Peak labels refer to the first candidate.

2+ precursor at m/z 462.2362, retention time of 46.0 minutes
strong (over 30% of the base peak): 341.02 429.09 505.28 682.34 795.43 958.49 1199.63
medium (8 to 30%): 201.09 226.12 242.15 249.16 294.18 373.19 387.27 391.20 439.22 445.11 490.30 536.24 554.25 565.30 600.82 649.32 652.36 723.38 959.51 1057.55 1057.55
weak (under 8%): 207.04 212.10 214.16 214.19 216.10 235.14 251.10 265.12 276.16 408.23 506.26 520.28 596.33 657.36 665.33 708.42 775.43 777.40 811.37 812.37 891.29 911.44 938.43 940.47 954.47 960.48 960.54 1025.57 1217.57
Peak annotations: 294.18 [y2 +FK], 408.23 [y3 +N], 505.28 [y4 +P], 652.36 [y5 +F], 723.38 [y6 +A], 201.09 [b2 +EA], 391.20 [y3-NH3], 777.40 [y7-NH3]
First choice: EAAFPNFK
How sure: confident
Close rivals: none found
Elemental formula: C44H62N10O12; Error: +3.2 ppm; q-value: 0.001

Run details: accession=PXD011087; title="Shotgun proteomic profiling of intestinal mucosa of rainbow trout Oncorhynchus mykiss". The sample under study is from Oncorhynchus mykiss. Recorded for this sample: material: posterior intestinal mucosa; treatment: Yersinia ruckeri biotype 2 (A7959-11) bath exposure; time: 3 days post exposure; extract: FASP tryptic digest. Cleavage enzyme: trypsin. Spectra were acquired on TripleTOF 5600.